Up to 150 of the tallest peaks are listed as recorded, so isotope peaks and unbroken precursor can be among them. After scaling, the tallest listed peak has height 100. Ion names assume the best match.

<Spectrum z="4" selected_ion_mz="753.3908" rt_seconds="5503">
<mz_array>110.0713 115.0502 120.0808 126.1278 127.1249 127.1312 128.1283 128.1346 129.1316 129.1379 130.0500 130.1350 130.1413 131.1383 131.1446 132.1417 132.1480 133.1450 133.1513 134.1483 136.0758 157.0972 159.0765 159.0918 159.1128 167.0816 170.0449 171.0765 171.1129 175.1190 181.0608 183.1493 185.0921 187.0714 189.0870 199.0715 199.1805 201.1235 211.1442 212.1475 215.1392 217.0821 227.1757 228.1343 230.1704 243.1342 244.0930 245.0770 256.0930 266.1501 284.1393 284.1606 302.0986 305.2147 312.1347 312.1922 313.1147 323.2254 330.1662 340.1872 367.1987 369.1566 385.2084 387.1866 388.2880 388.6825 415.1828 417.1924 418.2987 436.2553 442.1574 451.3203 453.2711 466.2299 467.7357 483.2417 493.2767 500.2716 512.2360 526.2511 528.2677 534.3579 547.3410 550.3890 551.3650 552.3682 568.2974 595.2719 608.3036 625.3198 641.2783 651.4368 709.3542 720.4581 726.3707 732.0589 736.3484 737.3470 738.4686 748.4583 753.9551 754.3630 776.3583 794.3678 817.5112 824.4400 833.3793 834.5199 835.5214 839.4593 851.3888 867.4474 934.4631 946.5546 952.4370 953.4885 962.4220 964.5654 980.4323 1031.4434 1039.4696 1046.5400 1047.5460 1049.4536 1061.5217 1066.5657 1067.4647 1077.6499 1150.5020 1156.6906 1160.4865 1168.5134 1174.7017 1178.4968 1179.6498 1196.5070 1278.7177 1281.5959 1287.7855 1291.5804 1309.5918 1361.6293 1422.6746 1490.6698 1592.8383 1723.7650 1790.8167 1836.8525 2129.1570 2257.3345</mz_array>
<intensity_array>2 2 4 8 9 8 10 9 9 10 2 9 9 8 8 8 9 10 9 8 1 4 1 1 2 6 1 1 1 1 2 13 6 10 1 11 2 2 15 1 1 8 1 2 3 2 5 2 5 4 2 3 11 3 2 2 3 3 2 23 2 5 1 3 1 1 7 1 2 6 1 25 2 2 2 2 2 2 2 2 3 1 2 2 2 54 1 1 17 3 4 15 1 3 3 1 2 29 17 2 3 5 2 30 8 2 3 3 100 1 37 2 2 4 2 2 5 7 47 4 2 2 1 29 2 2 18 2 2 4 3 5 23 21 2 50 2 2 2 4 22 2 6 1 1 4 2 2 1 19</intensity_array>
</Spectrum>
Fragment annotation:
* 451.3203 = y1 +K[TMTpro]
* 552.3682 = y2 +T
* 651.4368 = y3 +V
* 738.4686 = y4 +S
* 835.5214 = y5 +P
* 964.5654 = y6 +E
* 1077.6499 = y7 +L
* 1174.7017 = y8 +P
* 1287.7855 = y9 +L
* 436.2553 = b1 +[TMTpro]-M
* 493.2767 = b2 +G
* 608.3036 = b3 +D
* 737.3470 = b4 +E
* 794.3678 = b5 +G
* 851.3888 = b6 +G
* 980.4323 = b7 +E
* 1067.4647 = b8 +S
* 1196.5070 = b9 +E
* 1309.5918 = b10 +L
* 1422.6746 = b11 +L
* 1723.7650 = b14 +GED
* 1836.8525 = b15 +L
* 534.3579 = y2-H2O
* 720.4581 = y4-H2O
* 817.5112 = y5-H2O
* 946.5546 = y6-H2O
* 1156.6906 = y8-H2O
* 776.3583 = b5-H2O
* 833.3793 = b6-H2O
* 962.4220 = b7-H2O
* 1049.4536 = b8-H2O
* 1178.4968 = b9-H2O
* 1291.5804 = b10-H2O
* 709.3542 = a4
* 952.4370 = a7
* 1039.4696 = a8
* 1168.5134 = a9
* 1281.5959 = a10
* 115.0502 = int. GG
* 157.0972 = int. PS-CO
* 159.0765 = int. EG-CO
* 167.0816 = int. PS-H2O
* 171.1129 = int. LG
* 183.1493 = int. LP-CO
* 185.0921 = int. PS
* 187.0714 = int. EG
* 189.0870 = int. ES-CO
* 199.0715 = int. ES-H2O
* 199.1805 = int. LL-CO
* 201.1235 = int. VT
* 211.1442 = int. LP
* 215.1392 = int. EL-CO
* 217.0821 = int. ES
* 227.1757 = int. LL
* 243.1342 = int. EL
* 244.0930 = int. EGG
* 245.0770 = int. DE
* 266.1501 = int. PSV-H2O
* 284.1606 = int. PSV
* 302.0986 = int. GDE
* 330.1662 = int. SEL
* 340.1872 = int. PLE
* 385.2084 = int. PSVT
* 415.1828 = int. LGED
* 453.2711 = int. LPLE
* 305.2147 = tag ion
* 126.1278 = reporter
* 127.1249 = reporter
* 127.1312 = reporter
* 128.1283 = reporter
* 128.1346 = reporter
* 129.1316 = reporter
* 129.1379 = reporter
* 130.1350 = reporter
* 130.1413 = reporter
* 131.1383 = reporter
* 131.1446 = reporter
* 132.1417 = reporter
* 132.1480 = reporter
* 133.1450 = reporter
* 133.1513 = reporter
* 134.1483 = reporter
* 212.1475 = int. LP 13C
Peptide call: [TMTpro]-MGDEGGESELLGEDLPLEPSVTK[TMTpro]
Reliability: 99%
Modifications: a TMTpro tag on the N-terminus and a TMTpro tag on K23; Molecular formula: C117[13C]14H214N26[15N]4O47S; Monoisotopic mass: 3009.5349 Da; Precursor mass error: -0.3 ppm; Intensity explained: 85%; Bond coverage: 20 of 22; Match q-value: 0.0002; Measured neutral mass: 3009.534 Da

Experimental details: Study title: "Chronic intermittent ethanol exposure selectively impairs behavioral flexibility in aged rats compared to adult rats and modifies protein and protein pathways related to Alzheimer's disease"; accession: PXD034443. Origin (species): Rattus norvegicus. Recorded for this sample: material: hippocampus; time: young adult (8 weeks old at start); tmt mix: ethanol gavage and water gavage rats; fraction: 11. Proteins were digested with trypsin. Mass spectrometer used: Q Exactive HF.